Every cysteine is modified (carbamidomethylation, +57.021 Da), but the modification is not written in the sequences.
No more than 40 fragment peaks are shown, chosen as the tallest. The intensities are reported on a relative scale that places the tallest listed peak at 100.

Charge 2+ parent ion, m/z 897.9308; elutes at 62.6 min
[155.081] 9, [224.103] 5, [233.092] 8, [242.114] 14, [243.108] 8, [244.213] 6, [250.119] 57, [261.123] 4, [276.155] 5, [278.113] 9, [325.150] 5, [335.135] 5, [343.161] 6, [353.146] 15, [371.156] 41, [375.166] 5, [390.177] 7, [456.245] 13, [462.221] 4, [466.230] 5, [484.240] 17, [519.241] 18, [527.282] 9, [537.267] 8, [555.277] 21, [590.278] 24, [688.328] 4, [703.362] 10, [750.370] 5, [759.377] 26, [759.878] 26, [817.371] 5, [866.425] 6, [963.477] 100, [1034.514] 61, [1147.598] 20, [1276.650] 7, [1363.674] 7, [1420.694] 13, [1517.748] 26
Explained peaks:
int. PG	155.081
int. PGS-H2O	224.103
int. PGS	242.114
a2+	250.119
int. YP	261.123
y2+	276.155
b2+	278.113
int. PGSE	371.156
b3+	375.166
y4+	462.221
int. PGSEI	484.240
y5+	519.241
int. PGSEIA	555.277
y6+	590.278
y7+	703.362
y15-H2O++	750.370
y15++	759.377
y15++ M+1	759.878
y8+	866.425
y9+	963.477
y10+	1034.514
y11+	1147.598
y12+	1276.650
y13+	1363.674
y14+	1420.694
y15+	1517.748
Putative peptide: NYPGSEIAPYIAGGEEK
ID confidence: confident
Mass error: -0.1 ppm
Protein: NAD(FAD)-dependent dehydrogenase, putative (EHI_099700, C4M6H3)
Taxon: Entamoeba histolytica
Observed mass: 1793.847 Da
Order not fixed by the main ion series: N1-Y2, G14-E15, E16-K17

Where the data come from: The sample analysed here came from Entamoeba histolytica HM-1:IMSS. Conditions of this sample: strain: HM-1:IMSS; material: trophozoites; genotype: empty vector (pEhEx-HA mock); treatment: DSP crosslinking; medium: BIS medium; extract: anti-HA co-immunoprecipitation eluate. The sample was digested using trypsin. What were the spectra measured on? Orbitrap Fusion Lumos.